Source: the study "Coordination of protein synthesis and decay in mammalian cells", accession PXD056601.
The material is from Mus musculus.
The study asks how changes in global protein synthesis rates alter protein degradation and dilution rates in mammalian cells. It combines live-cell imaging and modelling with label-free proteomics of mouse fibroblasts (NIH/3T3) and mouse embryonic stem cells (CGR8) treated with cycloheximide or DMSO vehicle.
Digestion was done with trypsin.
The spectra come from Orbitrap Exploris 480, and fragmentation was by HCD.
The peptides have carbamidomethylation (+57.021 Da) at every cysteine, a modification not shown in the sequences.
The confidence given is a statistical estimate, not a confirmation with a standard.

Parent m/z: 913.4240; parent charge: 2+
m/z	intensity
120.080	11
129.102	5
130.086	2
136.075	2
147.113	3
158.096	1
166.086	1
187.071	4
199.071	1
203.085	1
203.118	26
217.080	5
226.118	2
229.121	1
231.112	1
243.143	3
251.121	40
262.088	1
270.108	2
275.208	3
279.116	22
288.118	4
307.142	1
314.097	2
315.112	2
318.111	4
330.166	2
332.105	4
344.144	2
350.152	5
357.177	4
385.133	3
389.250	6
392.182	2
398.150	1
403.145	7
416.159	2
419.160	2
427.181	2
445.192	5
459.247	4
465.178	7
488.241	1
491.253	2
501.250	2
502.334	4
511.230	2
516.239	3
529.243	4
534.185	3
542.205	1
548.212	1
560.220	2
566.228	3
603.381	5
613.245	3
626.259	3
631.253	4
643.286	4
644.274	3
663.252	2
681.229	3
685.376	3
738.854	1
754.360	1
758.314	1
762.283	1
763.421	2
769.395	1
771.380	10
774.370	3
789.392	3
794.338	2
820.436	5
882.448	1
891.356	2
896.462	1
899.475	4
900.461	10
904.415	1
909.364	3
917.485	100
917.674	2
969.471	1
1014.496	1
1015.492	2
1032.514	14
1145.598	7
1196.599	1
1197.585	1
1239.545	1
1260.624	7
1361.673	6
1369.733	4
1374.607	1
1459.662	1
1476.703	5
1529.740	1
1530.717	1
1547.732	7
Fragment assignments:
ion	m/z
Imm-F	120.080
y1-H2O	129.102
y1-NH3	130.086
y1	147.113
AD internal	187.071
DT-H2O internal	199.071
MA internal	203.085
DT internal	217.080
NK internal	243.143
a2	251.121
DPG internal	270.108
y2	275.208
b2	279.116
ADT internal	288.118
DTD-H2O internal	314.097
PGC internal	315.112
MAD internal	318.111
TDL internal	330.166
DTD internal	332.105
DLD internal	344.144
b3	350.152
y3	389.250
ADTD internal	403.145
PGCT internal	416.159
MADT internal	419.160
DTDL internal	445.192
y8²⁺	459.247
b4	465.178
y4	502.334
PGCTL internal	529.243
b5-H2O	548.212
b5	566.228
y5	603.381
PGCTLN internal	643.286
y13²⁺	738.854
y14²⁺	774.370
b7	794.338
y7	820.436
b8-H2O	891.356
y8-H2O	899.475
y8-NH3	900.461
precursor-H2O²⁺	904.415
b8	909.364
y8	917.485
y9-H2O	1014.496
y9-NH3	1015.492
y9	1032.514
y10	1145.598
y11	1260.624
y12	1361.673
y13-NH3	1459.662
y13	1476.703
y14-NH3	1530.717
y14	1547.732
Call: FMADTDLDPGCTLNKK
Assignment confidence: 99%
Calculated monoisotopic mass: 1824.8386 Da; Mass error: -2.8 ppm; Matched intensity: 75%; Bonds covered: 13 of 15; Protein match: Threonine--tRNA ligase 1, cytoplasmic (Tars1, Q9D0R2)